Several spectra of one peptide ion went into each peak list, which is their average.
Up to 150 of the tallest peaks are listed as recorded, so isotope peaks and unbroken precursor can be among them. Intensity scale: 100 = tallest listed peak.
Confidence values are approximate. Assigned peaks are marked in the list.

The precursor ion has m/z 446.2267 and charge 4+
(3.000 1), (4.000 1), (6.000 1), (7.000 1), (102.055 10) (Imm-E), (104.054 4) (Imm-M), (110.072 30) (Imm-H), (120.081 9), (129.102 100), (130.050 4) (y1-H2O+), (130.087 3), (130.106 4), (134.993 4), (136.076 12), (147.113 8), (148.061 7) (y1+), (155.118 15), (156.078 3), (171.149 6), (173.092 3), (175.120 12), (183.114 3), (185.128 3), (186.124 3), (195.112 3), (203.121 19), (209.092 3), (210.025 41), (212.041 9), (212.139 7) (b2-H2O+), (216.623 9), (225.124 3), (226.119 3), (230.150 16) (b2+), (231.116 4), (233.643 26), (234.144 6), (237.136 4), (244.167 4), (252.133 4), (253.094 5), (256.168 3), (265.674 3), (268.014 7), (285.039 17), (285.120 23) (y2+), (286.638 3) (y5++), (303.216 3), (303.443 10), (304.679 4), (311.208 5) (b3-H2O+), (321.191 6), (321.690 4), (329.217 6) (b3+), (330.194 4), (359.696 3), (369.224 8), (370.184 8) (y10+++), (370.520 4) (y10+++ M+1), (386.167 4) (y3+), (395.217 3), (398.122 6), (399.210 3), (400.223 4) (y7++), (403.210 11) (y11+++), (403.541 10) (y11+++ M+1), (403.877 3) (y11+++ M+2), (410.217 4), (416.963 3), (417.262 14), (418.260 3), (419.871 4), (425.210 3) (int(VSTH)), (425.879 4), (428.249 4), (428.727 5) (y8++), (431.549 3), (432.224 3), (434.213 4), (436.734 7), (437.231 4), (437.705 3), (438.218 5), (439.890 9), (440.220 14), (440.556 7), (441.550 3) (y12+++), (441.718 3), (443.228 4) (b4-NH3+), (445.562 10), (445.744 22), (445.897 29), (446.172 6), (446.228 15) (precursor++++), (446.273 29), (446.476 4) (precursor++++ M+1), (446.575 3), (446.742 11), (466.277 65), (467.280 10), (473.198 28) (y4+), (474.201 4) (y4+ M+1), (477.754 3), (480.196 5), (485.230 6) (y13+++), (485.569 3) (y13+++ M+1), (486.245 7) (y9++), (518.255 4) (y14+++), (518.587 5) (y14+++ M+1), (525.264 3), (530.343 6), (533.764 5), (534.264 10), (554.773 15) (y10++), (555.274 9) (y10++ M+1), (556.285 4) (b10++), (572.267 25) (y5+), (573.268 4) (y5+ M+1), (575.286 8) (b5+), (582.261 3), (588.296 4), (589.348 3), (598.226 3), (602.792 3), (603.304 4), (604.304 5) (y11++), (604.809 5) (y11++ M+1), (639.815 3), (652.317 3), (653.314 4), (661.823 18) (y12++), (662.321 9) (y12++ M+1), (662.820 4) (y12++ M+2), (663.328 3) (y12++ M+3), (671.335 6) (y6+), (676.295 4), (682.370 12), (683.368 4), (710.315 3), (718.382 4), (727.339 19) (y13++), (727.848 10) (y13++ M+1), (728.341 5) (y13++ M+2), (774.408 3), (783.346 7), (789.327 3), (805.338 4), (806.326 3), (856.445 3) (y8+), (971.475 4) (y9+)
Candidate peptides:
1. TKVMDVHDGKVVSTHE (confident)
PTMs: none
Chemical formula: C75H124N22O26S
Intensity explained: 33%
Stretches of unproven order: T1-K2

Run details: The sample originates from Escherichia coli. Peptides were fragmented with HCD.